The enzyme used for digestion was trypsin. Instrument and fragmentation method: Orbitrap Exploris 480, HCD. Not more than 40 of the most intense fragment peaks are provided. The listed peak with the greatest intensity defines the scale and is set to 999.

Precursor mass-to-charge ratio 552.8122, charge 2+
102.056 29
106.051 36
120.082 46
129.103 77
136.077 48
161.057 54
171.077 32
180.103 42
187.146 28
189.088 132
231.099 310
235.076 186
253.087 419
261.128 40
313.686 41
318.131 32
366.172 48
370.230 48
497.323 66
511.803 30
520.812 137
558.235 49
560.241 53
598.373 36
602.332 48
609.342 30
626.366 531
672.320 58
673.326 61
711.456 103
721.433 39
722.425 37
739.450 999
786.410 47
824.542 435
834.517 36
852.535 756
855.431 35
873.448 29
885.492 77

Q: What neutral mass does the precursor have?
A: Evaluating 2 × (m/z − 1.00728) gives 1103.610 Da.

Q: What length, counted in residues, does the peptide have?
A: 9 residues.

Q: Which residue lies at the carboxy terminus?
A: It is serine (S).

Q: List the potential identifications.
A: RLNLELLM[Oxidation]S - 99%

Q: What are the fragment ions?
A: 102.06 imm E | 106.05 y1+ | 189.09 y2-CH4SO+ | 235.08 y2-H2O+ | 253.09 y2+ | 261.13 int. LM[Oxidation] | 313.69 b5++ | 366.17 y3+ | 370.23 b6++ | 497.32 b4+ | 520.81 parent-CH4SO++ | 598.37 a5+ | 609.34 b5-NH3+ | 626.37 b5+ | 711.46 a6+ | 721.43 b6-H2O+ | 722.43 b6-NH3+ | 739.45 b6+ | 824.54 a7+ | 834.52 b7-H2O+ | 852.54 b7+

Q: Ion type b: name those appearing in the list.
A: b4, b5, b6 and b7.

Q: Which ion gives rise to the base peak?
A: The ion b6+ gives the peak at m/z 739.450; it corresponds to the first 6 residues (RLNLEL), charge 1+.